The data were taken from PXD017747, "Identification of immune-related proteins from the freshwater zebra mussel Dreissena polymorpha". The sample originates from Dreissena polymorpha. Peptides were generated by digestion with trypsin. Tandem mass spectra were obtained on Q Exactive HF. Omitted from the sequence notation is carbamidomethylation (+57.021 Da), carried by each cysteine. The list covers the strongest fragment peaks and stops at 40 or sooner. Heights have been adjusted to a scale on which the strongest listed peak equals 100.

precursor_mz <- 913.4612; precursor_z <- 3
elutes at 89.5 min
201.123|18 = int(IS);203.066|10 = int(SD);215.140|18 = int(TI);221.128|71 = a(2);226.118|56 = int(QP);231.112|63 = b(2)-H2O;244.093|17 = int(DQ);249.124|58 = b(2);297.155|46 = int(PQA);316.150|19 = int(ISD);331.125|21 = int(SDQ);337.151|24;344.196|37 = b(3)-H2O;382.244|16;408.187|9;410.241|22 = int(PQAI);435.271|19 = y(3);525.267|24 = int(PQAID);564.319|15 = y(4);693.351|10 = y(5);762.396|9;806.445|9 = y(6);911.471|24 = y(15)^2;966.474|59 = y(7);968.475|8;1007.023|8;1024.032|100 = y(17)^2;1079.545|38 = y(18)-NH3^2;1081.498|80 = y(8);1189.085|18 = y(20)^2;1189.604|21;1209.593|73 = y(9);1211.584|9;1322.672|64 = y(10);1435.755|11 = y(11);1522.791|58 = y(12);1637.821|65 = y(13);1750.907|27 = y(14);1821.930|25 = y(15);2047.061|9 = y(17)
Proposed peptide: FTISDQPQAIDSLLKDCIEEFLR (0.99)
Mods: only the fixed ones | Formula: C121H192N30O40S | Calculated monoisotopic mass: 2737.3633 Da | Precursor error: -0.6 ppm | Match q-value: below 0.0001 | Protein: TATA-binding protein interacting (TIP20) domain-containing protein (DPMN_021261, A0A9D4SBN0) | Position in protein: 274-296 | Species: Dreissena polymorpha | Neutral mass: 2737.362 Da | Stretches of unproven order: F1-T2, S4-Q6, P7-Q8, F21-R23